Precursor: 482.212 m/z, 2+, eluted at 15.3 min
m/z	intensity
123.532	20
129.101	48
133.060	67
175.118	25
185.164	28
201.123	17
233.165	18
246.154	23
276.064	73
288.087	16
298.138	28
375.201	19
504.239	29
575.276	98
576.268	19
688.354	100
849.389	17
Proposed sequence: DC(+57.02)LAEEAR (99%)
Modifications: carbamidomethylation on C2; Molecular formula: C37H62N12O16S; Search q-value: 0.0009; Observed mass: 962.409 Da
Assigned peaks: 688.354 (y6), 575.276 (y5), 276.064 (b2), 504.239 (y4), 175.118 (y1), 246.154 (y2), 375.201 (y3)

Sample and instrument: Source species: Caenorhabditis elegans. Experimental condition: material: embryos; treatment: heat stress (26 °C); extract: GFP-Trap immunoprecipitation. The proteins had been digested by trypsin. Spectra were recorded on Orbitrap Exploris 480 using HCD fragmentation.